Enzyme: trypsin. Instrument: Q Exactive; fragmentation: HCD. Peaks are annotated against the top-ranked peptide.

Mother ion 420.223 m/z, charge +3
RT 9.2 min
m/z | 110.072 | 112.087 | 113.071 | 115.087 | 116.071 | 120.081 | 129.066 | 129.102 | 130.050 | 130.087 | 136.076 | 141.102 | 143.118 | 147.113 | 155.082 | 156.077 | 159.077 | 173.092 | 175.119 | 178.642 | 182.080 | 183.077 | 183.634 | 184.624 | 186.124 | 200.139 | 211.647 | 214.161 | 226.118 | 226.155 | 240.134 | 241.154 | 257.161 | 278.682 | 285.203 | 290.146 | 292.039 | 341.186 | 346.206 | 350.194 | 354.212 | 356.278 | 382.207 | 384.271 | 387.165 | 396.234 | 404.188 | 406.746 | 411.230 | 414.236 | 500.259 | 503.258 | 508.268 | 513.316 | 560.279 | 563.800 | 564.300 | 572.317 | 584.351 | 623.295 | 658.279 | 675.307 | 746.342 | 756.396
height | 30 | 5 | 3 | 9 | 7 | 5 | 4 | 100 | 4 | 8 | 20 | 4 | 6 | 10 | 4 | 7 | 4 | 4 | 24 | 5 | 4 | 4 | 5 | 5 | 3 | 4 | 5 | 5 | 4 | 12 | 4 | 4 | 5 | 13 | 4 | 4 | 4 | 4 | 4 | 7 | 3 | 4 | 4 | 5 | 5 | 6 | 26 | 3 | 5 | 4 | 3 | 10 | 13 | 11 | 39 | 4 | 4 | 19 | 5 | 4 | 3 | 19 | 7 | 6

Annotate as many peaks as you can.
560.279	y(5)
404.188	y(3)
175.119	y(1)
675.307	y(6)
513.316	b(4)
503.258	y(4)
746.342	y(7)
350.194	b(6)^2
756.396	b(7)
183.634	b(3)-H2O^2
384.271	b(3)
387.165	y(3)-NH3
257.161	b(4)^2
112.087	imm(R-NH3)
584.351	b(5)
341.186	b(6)-H2O^2
290.146	y(2)
285.203	b(2)
356.278	a(3)
658.279	y(6)-NH3

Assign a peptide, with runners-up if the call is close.
RKVEADGVNDR 99%

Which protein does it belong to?
Histidine kinase/HSP90-like ATPase domain-containing protein (BJF96_g10073, A0AA44W839), residues 621 to 631; the same sequence is also encoded elsewhere (other genes: 1).

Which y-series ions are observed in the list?
y1, y2, y3, y4, y5, y6 and y7.

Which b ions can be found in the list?
b2, b3, b4, b5, b6 and b7.

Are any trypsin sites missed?
Yes; the enzyme missed 2, after R1 and K2.